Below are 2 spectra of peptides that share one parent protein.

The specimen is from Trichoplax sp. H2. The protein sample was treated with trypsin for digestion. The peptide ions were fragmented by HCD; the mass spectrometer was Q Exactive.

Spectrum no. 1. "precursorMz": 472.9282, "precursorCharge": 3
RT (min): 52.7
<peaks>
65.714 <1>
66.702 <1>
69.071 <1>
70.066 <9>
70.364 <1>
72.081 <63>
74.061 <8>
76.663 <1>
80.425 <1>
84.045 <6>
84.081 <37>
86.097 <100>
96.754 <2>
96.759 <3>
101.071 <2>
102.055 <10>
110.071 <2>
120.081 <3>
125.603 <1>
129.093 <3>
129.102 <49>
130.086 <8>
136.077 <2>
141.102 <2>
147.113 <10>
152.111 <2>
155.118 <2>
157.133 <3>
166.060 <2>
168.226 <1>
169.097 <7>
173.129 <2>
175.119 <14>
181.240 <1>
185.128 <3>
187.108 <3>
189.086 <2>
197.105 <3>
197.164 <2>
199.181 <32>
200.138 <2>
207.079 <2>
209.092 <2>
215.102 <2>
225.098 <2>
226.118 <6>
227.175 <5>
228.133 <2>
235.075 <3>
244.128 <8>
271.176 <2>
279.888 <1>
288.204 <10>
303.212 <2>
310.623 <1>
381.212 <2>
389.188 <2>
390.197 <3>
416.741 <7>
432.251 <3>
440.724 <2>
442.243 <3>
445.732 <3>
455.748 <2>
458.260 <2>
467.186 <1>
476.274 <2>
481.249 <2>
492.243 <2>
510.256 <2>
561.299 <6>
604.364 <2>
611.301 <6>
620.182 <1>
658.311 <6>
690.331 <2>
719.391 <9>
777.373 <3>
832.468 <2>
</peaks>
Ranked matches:
  VDKLALSEEERK | 0.99
Marked peaks: y1 (147.113), y1^2 (74.061), y2 (303.212), y2^2 (152.111), y3 (432.251), y4 (561.299), y5 (690.331), y6 (777.373), y6^2 (389.188), y7^2 (445.732), y8^2 (481.249), b2 (215.102), y1-H2O (129.102), y1-NH3 (130.086), a2 (187.108), internal-LA-CO (157.133), internal-LA (185.128), internal-DK (244.128), Imm-V (72.081), Imm-E-H2O (84.045), Imm-K-NH3 (84.081), Imm-L/I (86.097), Imm-E (102.055)

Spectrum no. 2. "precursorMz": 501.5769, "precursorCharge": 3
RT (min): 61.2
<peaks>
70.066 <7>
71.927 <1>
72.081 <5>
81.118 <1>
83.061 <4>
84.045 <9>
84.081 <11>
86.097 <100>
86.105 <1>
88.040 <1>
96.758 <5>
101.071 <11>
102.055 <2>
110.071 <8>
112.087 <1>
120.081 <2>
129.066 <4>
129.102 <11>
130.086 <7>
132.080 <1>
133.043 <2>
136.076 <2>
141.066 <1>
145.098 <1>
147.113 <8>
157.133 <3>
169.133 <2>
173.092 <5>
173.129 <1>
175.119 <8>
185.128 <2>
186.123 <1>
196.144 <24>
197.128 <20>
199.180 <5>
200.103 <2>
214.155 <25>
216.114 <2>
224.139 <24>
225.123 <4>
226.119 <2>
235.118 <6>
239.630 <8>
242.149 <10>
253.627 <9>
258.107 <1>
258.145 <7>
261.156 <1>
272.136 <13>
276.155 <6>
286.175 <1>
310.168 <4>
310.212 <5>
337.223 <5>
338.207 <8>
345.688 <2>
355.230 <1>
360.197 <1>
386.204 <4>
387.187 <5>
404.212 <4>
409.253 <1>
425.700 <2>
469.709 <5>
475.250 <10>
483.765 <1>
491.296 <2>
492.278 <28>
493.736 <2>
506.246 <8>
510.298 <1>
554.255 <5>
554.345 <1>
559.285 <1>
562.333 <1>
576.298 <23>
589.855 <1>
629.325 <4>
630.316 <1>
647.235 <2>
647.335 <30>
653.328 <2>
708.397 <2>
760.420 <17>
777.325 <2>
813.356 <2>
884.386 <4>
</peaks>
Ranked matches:
  RDPHLAC[+57.0215]VSYER | 0.99
Marked peaks: y1 (175.119), y4 (554.255), y5 (653.328), y6 (813.356), y7 (884.386), b2 (272.136), b4 (506.246), b4^2 (253.627), b5^2 (310.168), b6^2 (345.688), b7^2 (425.700), Imm-P (70.066), Imm-V (72.081), Imm-E-H2O (84.045), Imm-L/I (86.097), Imm-D (88.040), Imm-E (102.055), Imm-H (110.071), Imm-R-NH3 (112.087), Imm-C(cam) (133.043), Imm-Y (136.076)
Probable co-eluting peptide: QLIATAQEK/2 at m/z 501.28, with y1 (147.113), b2 (242.149), y2 (276.155), y3 (404.212), y4 (475.250), y5 (576.298), y6 (647.335), y7 (760.420)

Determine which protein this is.
Clathrin heavy chain (TRIADDRAFT_51044, B3SAN9, Trichoplax adhaerens).